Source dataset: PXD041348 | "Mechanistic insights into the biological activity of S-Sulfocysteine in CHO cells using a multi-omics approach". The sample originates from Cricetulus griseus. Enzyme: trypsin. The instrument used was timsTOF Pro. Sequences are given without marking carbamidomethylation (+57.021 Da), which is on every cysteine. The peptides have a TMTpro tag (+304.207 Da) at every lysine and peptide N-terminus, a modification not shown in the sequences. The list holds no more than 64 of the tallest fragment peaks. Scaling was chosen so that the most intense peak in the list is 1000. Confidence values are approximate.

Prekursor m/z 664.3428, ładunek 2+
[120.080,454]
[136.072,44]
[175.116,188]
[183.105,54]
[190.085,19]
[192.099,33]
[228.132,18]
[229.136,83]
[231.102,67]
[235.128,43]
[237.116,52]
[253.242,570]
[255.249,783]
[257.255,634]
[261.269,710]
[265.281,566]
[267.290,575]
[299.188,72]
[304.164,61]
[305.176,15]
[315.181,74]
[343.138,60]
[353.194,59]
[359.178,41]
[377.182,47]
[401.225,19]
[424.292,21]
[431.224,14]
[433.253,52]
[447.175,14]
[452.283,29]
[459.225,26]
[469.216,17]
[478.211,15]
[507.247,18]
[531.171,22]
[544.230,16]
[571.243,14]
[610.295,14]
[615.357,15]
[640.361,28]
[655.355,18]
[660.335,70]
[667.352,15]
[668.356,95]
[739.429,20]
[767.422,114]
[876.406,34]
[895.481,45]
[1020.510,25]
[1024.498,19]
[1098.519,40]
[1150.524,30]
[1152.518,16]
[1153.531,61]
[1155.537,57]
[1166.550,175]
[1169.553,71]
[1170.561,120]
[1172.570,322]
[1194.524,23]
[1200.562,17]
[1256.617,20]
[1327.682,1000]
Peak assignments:
- 120.080: imm. F
- 175.116: y1
- 304.164: y2
- 424.292: a1
- 452.283: b1
- 544.230: y4-NH3
- 640.361: a3
- 660.335: y5
- 668.356: b3
- 739.429: a4
- 767.422: b4
- 876.406: y7
- 895.481: b5
- 1327.682: p
First choice: FSEVQEER
Match confidence: 0.90
PTMs: only the fixed ones | Elemental formula: C51[13C]7H91N13[15N]2O20 | Calculated mass: 1326.6740 Da | Matched intensity: 27% | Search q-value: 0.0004 | Order not shown by the fragments: S2-E3